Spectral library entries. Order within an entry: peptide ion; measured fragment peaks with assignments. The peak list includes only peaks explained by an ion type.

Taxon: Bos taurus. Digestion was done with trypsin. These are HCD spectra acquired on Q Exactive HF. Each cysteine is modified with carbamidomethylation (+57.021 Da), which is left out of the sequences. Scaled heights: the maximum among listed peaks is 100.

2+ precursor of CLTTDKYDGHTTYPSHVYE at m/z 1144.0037
110.071	51	imm H
237.136	28	HV internal
246.127	75	a_2
274.124	65	b_2
322.152	32	PSH internal
375.169	40	b_3
421.218	46	PSHV internal
547.244	23	y_4
584.282	23	PSHVY internal
634.286	18	y_5
731.331	100	y_6
930.415	37	b_16-H2O 2+
939.415	41	b_16 2+
939.916	71	b_16 2+ isotope
980.441	24	b_17-NH3 2+
988.955	41	b_17 2+
995.461	37	y_8
997.435	53	b_8
1135.497	45	precursor-NH3 2+
1290.581	26	y_11
1292.551	19	b_11
1538.645	21	b_13-H2O
1556.695	61	b_13
1568.653	25	y_13
P(correct): 99%

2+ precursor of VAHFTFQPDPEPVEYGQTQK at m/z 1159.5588
110.072	24	imm H
230.115	5	QT internal
285.135	16	HF internal
290.161	6	b_3-H2O
308.172	63	b_3
376.219	11	y_3
386.184	6	HFT internal
427.244	15	a_4
455.240	28	b_4
538.276	18	b_5-H2O
552.264	5	PEPVE internal
556.285	27	b_5
561.302	20	y_5
675.361	8	a_6
685.345	19	b_6-H2O
703.355	30	b_6
724.358	26	y_6
813.411	7	b_7-H2O
831.414	59	b_7
853.400	21	y_7
873.396	6	y_15-NH3 2+
1025.481	6	b_9-H2O
1043.493	25	b_9
1049.522	44	y_9
1074.516	5	y_18 2+
1151.054	10	precursor-NH3 2+
1257.609	8	y_11-H2O
1258.621	11	y_11-H2O isotope
1269.592	15	b_11
1275.619	100	y_11
1390.652	7	y_12
1465.722	5	b_13
1469.695	9	y_13-H2O
1487.700	84	y_13
1598.740	23	y_14-NH3
1757.841	5	b_15
1762.859	10	y_15
1863.852	16	y_16
P(correct): 99%